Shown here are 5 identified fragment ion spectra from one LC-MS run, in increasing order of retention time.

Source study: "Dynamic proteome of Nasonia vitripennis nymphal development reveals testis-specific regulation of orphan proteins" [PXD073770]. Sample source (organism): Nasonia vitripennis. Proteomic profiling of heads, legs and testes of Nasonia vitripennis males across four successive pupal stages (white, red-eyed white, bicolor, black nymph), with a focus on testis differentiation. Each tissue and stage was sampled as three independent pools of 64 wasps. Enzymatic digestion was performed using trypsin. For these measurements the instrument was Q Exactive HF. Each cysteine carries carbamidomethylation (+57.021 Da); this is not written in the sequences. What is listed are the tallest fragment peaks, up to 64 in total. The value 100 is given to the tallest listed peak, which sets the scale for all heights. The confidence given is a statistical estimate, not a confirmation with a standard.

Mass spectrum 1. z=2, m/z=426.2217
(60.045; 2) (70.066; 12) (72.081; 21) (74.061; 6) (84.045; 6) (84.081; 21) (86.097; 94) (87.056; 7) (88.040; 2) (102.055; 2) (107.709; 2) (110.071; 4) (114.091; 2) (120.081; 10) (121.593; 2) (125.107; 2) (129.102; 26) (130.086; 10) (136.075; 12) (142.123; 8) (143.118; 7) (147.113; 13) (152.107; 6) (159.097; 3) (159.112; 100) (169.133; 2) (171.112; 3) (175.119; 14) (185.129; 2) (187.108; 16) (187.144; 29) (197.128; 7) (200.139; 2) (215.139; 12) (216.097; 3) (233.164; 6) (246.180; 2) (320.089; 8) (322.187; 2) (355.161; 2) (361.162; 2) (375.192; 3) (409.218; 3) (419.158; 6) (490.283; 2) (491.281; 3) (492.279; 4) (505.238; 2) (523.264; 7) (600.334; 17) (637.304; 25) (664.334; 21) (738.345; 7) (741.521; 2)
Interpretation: LTNNSFR
Posterior probability: 99%
Runners-up: n/a
Ions assigned:
(60.045; 2)(Imm-S) (70.066; 12)(unknown) (72.081; 21)(unknown) (74.061; 6)(Imm-T) (84.045; 6)(unknown) (84.081; 21)(unknown) (86.097; 94)(Imm-L/I) (87.056; 7)(Imm-N) (88.040; 2)(unknown) (102.055; 2)(unknown) (107.709; 2)(unknown) (110.071; 4)(unknown) (114.091; 2)(unknown) (120.081; 10)(Imm-F) (121.593; 2)(unknown) (125.107; 2)(unknown) (129.102; 26)(unknown) (130.086; 10)(unknown) (136.075; 12)(unknown) (142.123; 8)(unknown) (143.118; 7)(unknown) (147.113; 13)(unknown) (152.107; 6)(unknown) (159.097; 3)(unknown) (159.112; 100)(unknown) (169.133; 2)(unknown) (171.112; 3)(unknown) (175.119; 14)(y(1)) (185.129; 2)(unknown) (187.108; 16)(unknown) (187.144; 29)(a(2)) (197.128; 7)(b(2)-H2O) (200.139; 2)(unknown) (215.139; 12)(b(2)) (216.097; 3)(unknown) (233.164; 6)(unknown) (246.180; 2)(unknown) (320.089; 8)(unknown) (322.187; 2)(y(2)) (355.161; 2)(unknown) (361.162; 2)(y(6)-NH3²⁺) (375.192; 3)(unknown) (409.218; 3)(y(3)) (419.158; 6)(unknown) (490.283; 2)(unknown) (491.281; 3)(unknown) (492.279; 4)(unknown) (505.238; 2)(unknown) (523.264; 7)(y(4)) (600.334; 17)(unknown) (637.304; 25)(y(5)) (664.334; 21)(unknown) (738.345; 7)(y(6)) (741.521; 2)(unknown)

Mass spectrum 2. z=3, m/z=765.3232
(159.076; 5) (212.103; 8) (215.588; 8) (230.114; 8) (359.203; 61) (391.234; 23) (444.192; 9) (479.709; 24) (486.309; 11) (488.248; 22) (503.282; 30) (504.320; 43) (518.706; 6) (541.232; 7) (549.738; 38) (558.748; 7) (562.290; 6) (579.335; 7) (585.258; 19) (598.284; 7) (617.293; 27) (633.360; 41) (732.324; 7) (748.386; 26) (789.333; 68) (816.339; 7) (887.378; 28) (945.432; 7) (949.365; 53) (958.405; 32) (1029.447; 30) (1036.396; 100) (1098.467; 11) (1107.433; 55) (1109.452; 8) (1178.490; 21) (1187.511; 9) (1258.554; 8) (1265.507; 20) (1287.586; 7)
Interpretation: SSGEKPDDAAASAASCGDEEPSR
Posterior probability: 99%
Runners-up: n/a
Ions assigned:
(159.076; 5)(int AS) (212.103; 8)(int AAS-H2O) (215.588; 8)(unknown) (230.114; 8)(int AAS) (359.203; 61)(y(3)) (391.234; 23)(unknown) (444.192; 9)(b(9)²⁺) (479.709; 24)(b(10)²⁺) (486.309; 11)(unknown) (488.248; 22)(y(4)) (503.282; 30)(unknown) (504.320; 43)(unknown) (518.706; 6)(y(9)²⁺) (541.232; 7)(unknown) (549.738; 38)(b(12)-H2O²⁺) (558.748; 7)(b(12)²⁺) (562.290; 6)(unknown) (579.335; 7)(unknown) (585.258; 19)(b(13)-H2O²⁺) (598.284; 7)(unknown) (617.293; 27)(y(5)) (633.360; 41)(unknown) (732.324; 7)(y(6)) (748.386; 26)(unknown) (789.333; 68)(y(7)) (816.339; 7)(b(8)) (887.378; 28)(b(9)) (945.432; 7)(unknown) (949.365; 53)(y(8)) (958.405; 32)(b(10)) (1029.447; 30)(b(11)) (1036.396; 100)(y(9)) (1098.467; 11)(b(12)-H2O) (1107.433; 55)(y(10)) (1109.452; 8)(unknown) (1178.490; 21)(y(11)) (1187.511; 9)(b(13)) (1258.554; 8)(b(14)) (1265.507; 20)(y(12)) (1287.586; 7)(unknown)

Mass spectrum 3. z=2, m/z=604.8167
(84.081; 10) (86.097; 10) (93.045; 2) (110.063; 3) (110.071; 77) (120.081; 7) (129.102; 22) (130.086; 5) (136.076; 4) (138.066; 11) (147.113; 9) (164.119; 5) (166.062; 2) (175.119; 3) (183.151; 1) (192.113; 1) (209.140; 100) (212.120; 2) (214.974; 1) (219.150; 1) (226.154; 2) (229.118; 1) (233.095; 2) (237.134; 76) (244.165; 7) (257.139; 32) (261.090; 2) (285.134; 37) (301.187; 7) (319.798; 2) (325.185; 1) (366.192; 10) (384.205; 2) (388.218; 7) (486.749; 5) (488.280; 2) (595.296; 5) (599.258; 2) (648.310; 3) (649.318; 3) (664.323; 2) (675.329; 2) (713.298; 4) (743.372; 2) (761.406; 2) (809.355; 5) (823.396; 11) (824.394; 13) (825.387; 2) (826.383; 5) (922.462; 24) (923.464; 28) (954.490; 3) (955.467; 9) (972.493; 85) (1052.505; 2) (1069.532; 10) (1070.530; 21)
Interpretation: HVPNLCNNLK
Posterior probability: 99%
Runners-up: n/a
Ions assigned:
(84.081; 10)(Imm-K-NH3) (86.097; 10)(Imm-L/I) (93.045; 2)(unknown) (110.063; 3)(unknown) (110.071; 77)(Imm-H) (120.081; 7)(unknown) (129.102; 22)(y(1)-H2O) (130.086; 5)(y(1)-NH3) (136.076; 4)(unknown) (138.066; 11)(unknown) (147.113; 9)(y(1)) (164.119; 5)(unknown) (166.062; 2)(unknown) (175.119; 3)(unknown) (183.151; 1)(unknown) (192.113; 1)(unknown) (209.140; 100)(a(2)) (212.120; 2)(unknown) (214.974; 1)(unknown) (219.150; 1)(unknown) (226.154; 2)(unknown) (229.118; 1)(unknown) (233.095; 2)(unknown) (237.134; 76)(b(2)) (244.165; 7)(unknown) (257.139; 32)(unknown) (261.090; 2)(unknown) (285.134; 37)(unknown) (301.187; 7)(unknown) (319.798; 2)(unknown) (325.185; 1)(int PNL) (366.192; 10)(unknown) (384.205; 2)(unknown) (388.218; 7)(unknown) (486.749; 5)(y(8)²⁺) (488.280; 2)(y(4)) (595.296; 5)(unknown) (599.258; 2)(int PNLCN) (648.310; 3)(y(5)) (649.318; 3)(unknown) (664.323; 2)(unknown) (675.329; 2)(unknown) (713.298; 4)(int PNLCNN) (743.372; 2)(unknown) (761.406; 2)(unknown) (809.355; 5)(unknown) (823.396; 11)(unknown) (824.394; 13)(unknown) (825.387; 2)(unknown) (826.383; 5)(unknown) (922.462; 24)(unknown) (923.464; 28)(unknown) (954.490; 3)(unknown) (955.467; 9)(y(8)-NH3) (972.493; 85)(y(8)) (1052.505; 2)(unknown) (1069.532; 10)(unknown) (1070.530; 21)(unknown)
Probable co-eluting peptide: HFVSSNFSGPK (2+), giving 244.165 y(2) | 285.134 b(2) | 301.187 y(3) | 384.205 b(3) | 388.218 y(4) | 823.396 y(8) | 922.462 y(9) | 1069.532 y(10)

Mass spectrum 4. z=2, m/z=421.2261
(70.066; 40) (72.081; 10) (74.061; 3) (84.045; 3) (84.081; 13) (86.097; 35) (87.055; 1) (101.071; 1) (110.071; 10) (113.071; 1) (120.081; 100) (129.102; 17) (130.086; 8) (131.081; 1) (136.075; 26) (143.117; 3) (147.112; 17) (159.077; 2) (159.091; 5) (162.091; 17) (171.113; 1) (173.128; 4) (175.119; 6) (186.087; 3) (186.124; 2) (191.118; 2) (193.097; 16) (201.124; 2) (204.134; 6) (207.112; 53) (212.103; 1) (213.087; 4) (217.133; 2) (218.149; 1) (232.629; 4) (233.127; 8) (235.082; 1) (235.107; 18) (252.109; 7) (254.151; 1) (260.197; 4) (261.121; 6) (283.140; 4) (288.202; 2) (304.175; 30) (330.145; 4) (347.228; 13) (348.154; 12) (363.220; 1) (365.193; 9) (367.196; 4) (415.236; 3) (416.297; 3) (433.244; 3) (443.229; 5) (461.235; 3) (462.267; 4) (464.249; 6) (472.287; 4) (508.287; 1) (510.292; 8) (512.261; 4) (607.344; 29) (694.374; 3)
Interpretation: FSPYSIK
Posterior probability: 99%
Runners-up: n/a
Ions assigned:
(70.066; 40)(Imm-P) (72.081; 10)(unknown) (74.061; 3)(unknown) (84.045; 3)(unknown) (84.081; 13)(Imm-K-NH3) (86.097; 35)(Imm-L/I) (87.055; 1)(unknown) (101.071; 1)(unknown) (110.071; 10)(unknown) (113.071; 1)(unknown) (120.081; 100)(Imm-F) (129.102; 17)(y(1)-H2O) (130.086; 8)(y(1)-NH3) (131.081; 1)(unknown) (136.075; 26)(Imm-Y) (143.117; 3)(unknown) (147.112; 17)(y(1)) (159.077; 2)(unknown) (159.091; 5)(unknown) (162.091; 17)(unknown) (171.113; 1)(unknown) (173.128; 4)(int SI-CO) (175.119; 6)(unknown) (186.087; 3)(unknown) (186.124; 2)(unknown) (191.118; 2)(unknown) (193.097; 16)(unknown) (201.124; 2)(int SI) (204.134; 6)(unknown) (207.112; 53)(a(2)) (212.103; 1)(unknown) (213.087; 4)(unknown) (217.133; 2)(unknown) (218.149; 1)(unknown) (232.629; 4)(unknown) (233.127; 8)(int PY-CO) (235.082; 1)(unknown) (235.107; 18)(b(2)) (252.109; 7)(unknown) (254.151; 1)(unknown) (260.197; 4)(y(2)) (261.121; 6)(int PY) (283.140; 4)(unknown) (288.202; 2)(unknown) (304.175; 30)(y(5)²⁺) (330.145; 4)(int SPY-H2O) (347.228; 13)(y(3)) (348.154; 12)(int SPY) (363.220; 1)(unknown) (365.193; 9)(unknown) (367.196; 4)(unknown) (415.236; 3)(unknown) (416.297; 3)(unknown) (433.244; 3)(unknown) (443.229; 5)(unknown) (461.235; 3)(int PYSI) (462.267; 4)(unknown) (464.249; 6)(unknown) (472.287; 4)(unknown) (508.287; 1)(unknown) (510.292; 8)(y(4)) (512.261; 4)(unknown) (607.344; 29)(y(5)) (694.374; 3)(y(6))
Probable co-eluting peptide: NHIFPDAPYGK (3+), giving 204.134 y(2) | 252.109 b(2) | 365.193 b(3) | 367.196 y(3) | 464.249 y(4) | 512.261 b(4)

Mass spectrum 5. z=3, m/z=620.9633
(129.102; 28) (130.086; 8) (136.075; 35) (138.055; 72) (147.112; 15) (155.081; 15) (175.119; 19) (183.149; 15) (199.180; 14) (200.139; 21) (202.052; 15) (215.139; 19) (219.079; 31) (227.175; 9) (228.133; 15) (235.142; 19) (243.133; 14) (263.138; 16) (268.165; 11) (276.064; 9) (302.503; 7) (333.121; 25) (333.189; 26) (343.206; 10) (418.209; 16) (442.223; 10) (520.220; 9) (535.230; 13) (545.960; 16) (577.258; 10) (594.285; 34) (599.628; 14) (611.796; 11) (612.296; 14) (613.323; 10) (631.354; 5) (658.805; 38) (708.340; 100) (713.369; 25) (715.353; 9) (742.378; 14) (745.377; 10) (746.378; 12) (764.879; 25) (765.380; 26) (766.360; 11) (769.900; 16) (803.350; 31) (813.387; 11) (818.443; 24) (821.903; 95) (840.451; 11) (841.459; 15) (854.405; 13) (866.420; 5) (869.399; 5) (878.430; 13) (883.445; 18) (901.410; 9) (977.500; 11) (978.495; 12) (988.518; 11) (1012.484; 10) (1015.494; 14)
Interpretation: AM(ox)NIVELRDPEEDSAR
Posterior probability: 99%
Runners-up: n/a
Ions assigned:
(129.102; 28)(unknown) (130.086; 8)(unknown) (136.075; 35)(unknown) (138.055; 72)(unknown) (147.112; 15)(unknown) (155.081; 15)(b(2)-CH4SO) (175.119; 19)(y(1)) (183.149; 15)(unknown) (199.180; 14)(unknown) (200.139; 21)(unknown) (202.052; 15)(unknown) (215.139; 19)(unknown) (219.079; 31)(b(2)) (227.175; 9)(unknown) (228.133; 15)(unknown) (235.142; 19)(unknown) (243.133; 14)(unknown) (263.138; 16)(unknown) (268.165; 11)(unknown) (276.064; 9)(unknown) (302.503; 7)(unknown) (333.121; 25)(b(3)) (333.189; 26)(y(3)) (343.206; 10)(unknown) (418.209; 16)(unknown) (442.223; 10)(unknown) (520.220; 9)(unknown) (535.230; 13)(unknown) (545.960; 16)(unknown) (577.258; 10)(y(5)) (594.285; 34)(y(10)²⁺) (599.628; 14)(parent-CH4SO³⁺) (611.796; 11)(unknown) (612.296; 14)(unknown) (613.323; 10)(unknown) (631.354; 5)(unknown) (658.805; 38)(y(11)²⁺) (708.340; 100)(y(12)²⁺) (713.369; 25)(unknown) (715.353; 9)(unknown) (742.378; 14)(unknown) (745.377; 10)(unknown) (746.378; 12)(unknown) (764.879; 25)(y(13)²⁺) (765.380; 26)(y(13)²⁺ iso1) (766.360; 11)(unknown) (769.900; 16)(unknown) (803.350; 31)(y(7)) (813.387; 11)(y(14)-NH3²⁺) (818.443; 24)(unknown) (821.903; 95)(y(14)²⁺) (840.451; 11)(unknown) (841.459; 15)(unknown) (854.405; 13)(unknown) (866.420; 5)(unknown) (869.399; 5)(unknown) (878.430; 13)(unknown) (883.445; 18)(unknown) (901.410; 9)(unknown) (977.500; 11)(unknown) (978.495; 12)(unknown) (988.518; 11)(unknown) (1012.484; 10)(unknown) (1015.494; 14)(unknown)